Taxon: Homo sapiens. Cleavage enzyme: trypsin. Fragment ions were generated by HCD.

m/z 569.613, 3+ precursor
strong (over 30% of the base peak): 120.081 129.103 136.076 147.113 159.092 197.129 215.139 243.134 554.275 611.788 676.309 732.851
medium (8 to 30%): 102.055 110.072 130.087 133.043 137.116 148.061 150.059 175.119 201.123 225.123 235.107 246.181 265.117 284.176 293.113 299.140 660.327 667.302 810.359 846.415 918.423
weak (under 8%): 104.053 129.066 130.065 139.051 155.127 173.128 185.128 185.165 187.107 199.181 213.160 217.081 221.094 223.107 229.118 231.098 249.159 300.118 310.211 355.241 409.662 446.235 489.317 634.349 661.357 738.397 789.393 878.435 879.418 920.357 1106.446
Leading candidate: ELIEN[Deamidated]SRDDTTWVK
Probability correct: 99%
Runners-up: n/a
Monoisotopic mass: 1705.8159 Da | Backbone bonds with an ion: 8 of 13 | From protein: Microtubule-actin cross-linking factor 1, isoforms 6/7 (MACF1, O94854) | Location: 2854-2867 | Organism: Homo sapiens | Observed mass: 1705.817 Da
Peak identities: 147.11 = y1, 246.18 = y2, 634.35 = y5, 554.28 = y9^2+, 611.79 = y10^2+, 676.31 = y11^2+, 732.85 = y12^2+, 789.39 = y13^2+, 243.13 = b2, 129.10 = y1-H2O, 130.09 = y1-NH3, 667.30 = y11-H2O^2+, 225.12 = b2-H2O, 102.06 = a1, 215.14 = a2, 217.08 = internal-DT, 159.09 = immonium W